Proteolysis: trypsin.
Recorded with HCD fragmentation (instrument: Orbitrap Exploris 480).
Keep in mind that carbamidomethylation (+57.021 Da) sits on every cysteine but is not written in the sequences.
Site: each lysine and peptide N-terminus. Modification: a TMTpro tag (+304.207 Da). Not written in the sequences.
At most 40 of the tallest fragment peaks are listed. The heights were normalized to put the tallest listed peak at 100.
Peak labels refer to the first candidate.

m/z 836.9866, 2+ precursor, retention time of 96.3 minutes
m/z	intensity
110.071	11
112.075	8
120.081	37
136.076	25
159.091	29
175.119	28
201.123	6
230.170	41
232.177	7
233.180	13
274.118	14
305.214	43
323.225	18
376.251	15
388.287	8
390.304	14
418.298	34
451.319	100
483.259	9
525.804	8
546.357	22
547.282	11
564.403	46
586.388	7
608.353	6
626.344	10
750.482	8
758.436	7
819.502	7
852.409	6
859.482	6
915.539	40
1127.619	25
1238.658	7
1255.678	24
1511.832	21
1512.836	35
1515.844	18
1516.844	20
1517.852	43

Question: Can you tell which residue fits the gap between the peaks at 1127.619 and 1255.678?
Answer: It works out to 128.059, which fits glutamine (Q) (residue mass 128.059).

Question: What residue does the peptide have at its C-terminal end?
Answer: R, that is, arginine.

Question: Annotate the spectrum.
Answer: 159.091 = immonium W, 175.119 = y1, 305.214 = cleaved tag, 390.304 = a1, 418.298 = b1, 546.357 = b2, 758.436 = b4, 859.482 = b5, 915.539 = y7, 1127.619 = y9, 1238.658 = y10-NH3, 1255.678 = y10

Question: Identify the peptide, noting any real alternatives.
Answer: IQPDTIIQVWR
How sure: 0.99
Could also be: none

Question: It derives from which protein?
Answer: Beta-hexosaminidase subunit alpha (HEXA, P06865), residues 383 to 393.

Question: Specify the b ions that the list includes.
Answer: b1, b2, b4 and b5.